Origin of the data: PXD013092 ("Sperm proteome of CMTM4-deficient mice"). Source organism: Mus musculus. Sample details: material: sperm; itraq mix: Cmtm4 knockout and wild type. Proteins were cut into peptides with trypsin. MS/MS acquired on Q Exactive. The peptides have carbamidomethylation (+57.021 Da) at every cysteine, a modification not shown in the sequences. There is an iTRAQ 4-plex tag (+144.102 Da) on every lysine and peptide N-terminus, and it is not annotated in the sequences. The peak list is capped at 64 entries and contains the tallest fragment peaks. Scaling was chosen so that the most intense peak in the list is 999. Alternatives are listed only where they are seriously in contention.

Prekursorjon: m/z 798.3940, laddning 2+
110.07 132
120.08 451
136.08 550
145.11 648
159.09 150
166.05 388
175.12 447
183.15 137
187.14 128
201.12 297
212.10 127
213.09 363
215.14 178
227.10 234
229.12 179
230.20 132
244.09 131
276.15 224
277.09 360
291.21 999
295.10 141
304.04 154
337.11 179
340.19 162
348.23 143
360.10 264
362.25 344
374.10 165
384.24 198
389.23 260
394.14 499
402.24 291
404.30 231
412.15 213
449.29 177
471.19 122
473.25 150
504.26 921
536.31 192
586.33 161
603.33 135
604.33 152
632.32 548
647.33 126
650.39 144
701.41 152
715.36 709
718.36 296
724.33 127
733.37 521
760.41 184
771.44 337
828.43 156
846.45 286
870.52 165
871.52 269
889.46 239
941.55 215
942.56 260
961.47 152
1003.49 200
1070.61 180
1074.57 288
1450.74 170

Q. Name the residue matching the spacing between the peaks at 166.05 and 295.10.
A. The step is 129.05; glutamate (E) has residue mass 129.04 and matches it.

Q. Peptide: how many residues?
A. Residue count: 12.

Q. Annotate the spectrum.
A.
145.11	intact tag
166.05	y1
276.15	b1
277.09	y2-H2O
295.10	y2
389.23	b2
504.26	b3
604.33	a4
632.32	b4
715.36	b5-H2O
733.37	b5
828.43	b6-H2O
846.45	b6
1074.57	b8

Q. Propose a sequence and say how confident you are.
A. MLDQTLLDLNEM(ox)
Estimated probability: 99%

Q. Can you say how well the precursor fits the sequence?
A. We calculate m/z 798.3925, so the error is +1.9 ppm.

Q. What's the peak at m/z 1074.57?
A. m/z 1074.57 is due to b8, that is, the first 8 residues (MLDQTLLD), charge 1+.

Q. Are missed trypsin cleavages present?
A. No site was missed.

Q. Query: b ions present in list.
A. b1, b2, b3, b4, b5, b6 and b8.